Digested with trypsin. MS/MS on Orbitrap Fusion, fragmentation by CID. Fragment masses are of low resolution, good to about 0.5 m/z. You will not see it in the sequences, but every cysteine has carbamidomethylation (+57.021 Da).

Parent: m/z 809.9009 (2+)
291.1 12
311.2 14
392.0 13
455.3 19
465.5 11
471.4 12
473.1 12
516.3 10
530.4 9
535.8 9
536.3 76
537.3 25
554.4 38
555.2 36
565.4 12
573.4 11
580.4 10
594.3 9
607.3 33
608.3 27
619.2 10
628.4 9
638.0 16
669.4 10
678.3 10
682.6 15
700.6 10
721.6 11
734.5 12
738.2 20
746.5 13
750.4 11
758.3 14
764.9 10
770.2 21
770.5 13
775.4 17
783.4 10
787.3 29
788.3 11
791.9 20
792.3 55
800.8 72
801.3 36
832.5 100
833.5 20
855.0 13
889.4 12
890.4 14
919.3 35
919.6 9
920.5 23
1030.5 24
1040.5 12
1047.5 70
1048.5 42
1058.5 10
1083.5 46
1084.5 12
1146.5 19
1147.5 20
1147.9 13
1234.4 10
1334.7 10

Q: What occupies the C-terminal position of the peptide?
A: K, that is, lysine.

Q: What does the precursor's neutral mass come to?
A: That works out to 1617.787 Da: (m/z − 1.00728) × 2.

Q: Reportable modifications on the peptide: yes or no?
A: None.

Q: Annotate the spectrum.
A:
| m/z | ion |
|---|---|
| 832.5 | y10 |
| 536.3 | y6 |
| 800.8 | parent-H2O 2+ |
| 1047.5 | y12 |
| 1083.5 | b12 |
| 1048.5 | y12 isotope |
| 554.4 | b6-H2O |
| 919.3 | y11 |
| 607.3 | y7 |
| 787.3 | b8 |
| 537.3 | y6 isotope |
| 1030.5 | y12-NH3 |
| 833.5 | y10 isotope |
| 455.3 | b5-H2O |
| 1146.5 | y13 |
| 775.4 | y9 |
| 758.3 | y9-NH3 |
| 291.1 | y3 |
| 473.1 | b5 |
| 1084.5 | b12 isotope |
| 788.3 | b8 isotope |
| 678.3 | y8 |
| 1334.7 | y15 |

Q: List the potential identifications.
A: GINTSVQSGPAAGSTGSK [99%]

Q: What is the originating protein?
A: Dynein heavy chain (AB1Y20_006588, A0AB34J026), residues 41 to 58.

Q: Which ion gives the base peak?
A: m/z: 832.5 | Ion: y10 | Description: the last 10 residues (GPAAGSTGSK), charge 1+

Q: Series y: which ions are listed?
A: y3, y6, y7, y8, y9, y10, y11, y12, y13 and y15.